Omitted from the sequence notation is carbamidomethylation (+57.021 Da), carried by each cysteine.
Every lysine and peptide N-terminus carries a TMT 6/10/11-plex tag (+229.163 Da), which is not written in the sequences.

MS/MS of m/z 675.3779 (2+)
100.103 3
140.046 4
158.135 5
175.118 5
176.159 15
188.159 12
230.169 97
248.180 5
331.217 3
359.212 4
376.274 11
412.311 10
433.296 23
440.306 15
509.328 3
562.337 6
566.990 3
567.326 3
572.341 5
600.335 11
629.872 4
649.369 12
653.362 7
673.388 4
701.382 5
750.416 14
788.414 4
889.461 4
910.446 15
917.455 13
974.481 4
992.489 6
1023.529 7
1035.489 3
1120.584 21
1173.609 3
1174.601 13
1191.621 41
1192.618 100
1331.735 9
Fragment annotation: cleaved tag (230.17), y(2) (433.30), y(6) (910.45), b(2) (440.31), y(5) (750.42), b(6) (917.46), y(4) (649.37), b(3) (600.34), y(1) (376.27), a(2) (412.31), y(7) (1023.53), y(3) (562.34), b(4) (701.38), a(3) (572.34), a(6) (889.46), b(5) (788.41), a(4) (673.39), b(7) (974.48)
ID: PLCTSEGK (prob. 0.99)
Mods: only the fixed ones
Elemental formula: C52[13C]8H102N12[15N]2O18S
Monoisotopic mass: 1348.7426 Da
Precursor error: -1.0 ppm
Explained intensity: 49%
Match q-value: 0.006
Organism: Nematostella vectensis
Precursor neutral mass: 1348.741 Da

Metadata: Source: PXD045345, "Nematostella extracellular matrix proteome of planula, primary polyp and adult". The sample analysed here came from Nematostella vectensis. The proteins underwent trypsin digestion. Recorded on Q Exactive.